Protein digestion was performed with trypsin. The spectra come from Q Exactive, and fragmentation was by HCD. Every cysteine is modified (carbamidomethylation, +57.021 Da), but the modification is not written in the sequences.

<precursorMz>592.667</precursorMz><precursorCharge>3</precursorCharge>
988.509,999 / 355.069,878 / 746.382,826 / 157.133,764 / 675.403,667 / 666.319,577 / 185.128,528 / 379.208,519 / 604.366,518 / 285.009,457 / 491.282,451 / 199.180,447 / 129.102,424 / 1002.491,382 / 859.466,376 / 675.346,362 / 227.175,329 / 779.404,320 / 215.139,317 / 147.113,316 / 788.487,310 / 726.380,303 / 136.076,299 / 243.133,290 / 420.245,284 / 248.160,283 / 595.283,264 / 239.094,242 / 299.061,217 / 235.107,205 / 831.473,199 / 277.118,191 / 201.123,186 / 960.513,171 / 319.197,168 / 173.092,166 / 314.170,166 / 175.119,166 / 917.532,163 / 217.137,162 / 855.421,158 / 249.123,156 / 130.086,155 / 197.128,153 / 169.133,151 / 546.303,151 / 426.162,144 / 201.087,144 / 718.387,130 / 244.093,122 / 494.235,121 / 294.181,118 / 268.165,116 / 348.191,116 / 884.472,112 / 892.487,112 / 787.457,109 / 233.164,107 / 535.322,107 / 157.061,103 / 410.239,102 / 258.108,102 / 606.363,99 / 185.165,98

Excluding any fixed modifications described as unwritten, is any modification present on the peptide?
No.

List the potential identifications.
ERIFEALEIALATATK (99%)

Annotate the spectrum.
147.11	y(1)+
248.16	y(2)+
319.20	y(3)+
420.25	y(4)+
491.28	y(5)+
604.37	y(6)+
675.40	y(7)+
788.49	y(8)+
917.53	y(9)+
546.30	b(4)+
675.35	b(5)+
746.38	b(6)+
859.47	b(7)+
988.51	b(8)+
129.10	y(1)-H2O+
130.09	y(1)-NH3+
718.39	a(6)+
831.47	a(7)+
960.51	a(8)+
314.17	EAL internal